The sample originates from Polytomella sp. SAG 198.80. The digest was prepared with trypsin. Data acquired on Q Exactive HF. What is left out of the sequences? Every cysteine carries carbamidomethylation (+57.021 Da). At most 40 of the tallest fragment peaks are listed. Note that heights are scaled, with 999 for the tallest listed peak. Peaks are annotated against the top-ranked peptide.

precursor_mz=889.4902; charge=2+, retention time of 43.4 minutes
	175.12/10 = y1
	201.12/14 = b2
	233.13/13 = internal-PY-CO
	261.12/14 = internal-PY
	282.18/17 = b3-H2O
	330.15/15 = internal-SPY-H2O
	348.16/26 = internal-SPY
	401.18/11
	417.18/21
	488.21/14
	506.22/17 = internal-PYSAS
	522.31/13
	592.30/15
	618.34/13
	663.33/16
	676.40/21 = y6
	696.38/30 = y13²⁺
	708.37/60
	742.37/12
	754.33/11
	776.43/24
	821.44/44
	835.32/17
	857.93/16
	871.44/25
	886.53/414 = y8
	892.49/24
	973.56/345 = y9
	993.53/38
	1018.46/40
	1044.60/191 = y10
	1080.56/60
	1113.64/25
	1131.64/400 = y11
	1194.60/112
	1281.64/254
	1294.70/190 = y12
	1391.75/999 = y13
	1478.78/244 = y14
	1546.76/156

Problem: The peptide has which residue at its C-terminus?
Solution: That is arginine (R).

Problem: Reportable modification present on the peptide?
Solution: No, none to report.

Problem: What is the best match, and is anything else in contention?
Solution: LSVSPYSASPITTVLSR
Certainty: secure

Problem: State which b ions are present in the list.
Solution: b2.

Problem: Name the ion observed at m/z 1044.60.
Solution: Ion y10 is the peak at m/z 1044.60: the last 10 residues (ASPITTVLSR), charge 1+.